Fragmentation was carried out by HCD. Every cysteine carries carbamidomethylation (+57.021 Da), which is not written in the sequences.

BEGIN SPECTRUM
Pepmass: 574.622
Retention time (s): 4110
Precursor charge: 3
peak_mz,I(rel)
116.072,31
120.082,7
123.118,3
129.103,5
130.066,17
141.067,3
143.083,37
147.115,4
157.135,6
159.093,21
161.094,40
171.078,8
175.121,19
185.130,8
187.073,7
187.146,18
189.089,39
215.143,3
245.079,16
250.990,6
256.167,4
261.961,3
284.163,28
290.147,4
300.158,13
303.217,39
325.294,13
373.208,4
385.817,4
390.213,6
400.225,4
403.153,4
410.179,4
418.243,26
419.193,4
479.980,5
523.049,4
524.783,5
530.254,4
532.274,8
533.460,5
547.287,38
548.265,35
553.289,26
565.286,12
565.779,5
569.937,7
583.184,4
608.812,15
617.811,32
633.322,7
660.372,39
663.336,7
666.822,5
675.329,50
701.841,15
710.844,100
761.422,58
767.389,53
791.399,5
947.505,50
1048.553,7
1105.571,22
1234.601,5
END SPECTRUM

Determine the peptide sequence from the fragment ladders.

From precursor m/z 574.622 and charge 3+, the neutral mass comes to 1720.844 Da.

y ions read from the C-terminal end; the starting point is water plus a proton (19.018):
y1 147.115: +128.097 = K
y2 303.217: +156.102 = R
y3 418.243: +115.026 = D
y4 547.287: +129.044 = E
y5 660.372: +113.085 = L/I
y6 761.422: +101.050 = T
y7 947.505: +186.083 = W
y8 1048.553: +101.048 = T
y9 1105.571: +57.018 = G
y10 1234.601: +129.030 = E
Last y ion to MH+: 487.25 = a stretch that the mass alone does not identify

b ions in order from the N-terminus, measured from a proton (1.007):
b2 189.089: +188.082 = a gap that fits G + M, or S + T (order open)
b4 373.208: +184.119 = a gap that fits A + L/I (order open)

The complement of y 1234.601 lies 115.05 from b 373.208: D

Putting the steps together: [gap 188.082][gap 184.119]DEGTWTLEDRK. This is not a full sequence. Read L as L or I.

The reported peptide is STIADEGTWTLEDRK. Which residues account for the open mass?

- ST: calculated 188.080, observed 188.082
- IA: calculated 184.121, observed 184.119
Whole peptide: calculated 1720.827 Da, measured 1720.844.

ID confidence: 99%
Labelled peaks:
ion	m/z
y1 +K	147.115
y2 +R	303.217
y3 +D	418.243
y4 +E	547.287
y5 +L	660.372
y6 +T	761.422
y7 +W	947.505
y8 +T	1048.553
y8++	524.783
y9 +G	1105.571
y9++	553.289
y10 +E	1234.601
y10++	617.811
y11++ +D	675.329
y12++ +A	710.844
y13++ +I	767.389
b2 +ST	189.089
b4 +IA	373.208
y1-H2O	129.103
y4-NH3	530.254
y10-H2O++	608.812
y11-NH3++	666.822
y12-H2O++	701.841
b2-H2O	171.078
b3-H2O	284.163
a2	161.094
internal-IA-CO	157.135
internal-IA	185.130
internal-AD	187.073
internal-TI-CO	187.146
internal-TI	215.143
internal-DE	245.079
internal-IAD	300.158
imm(W)	159.093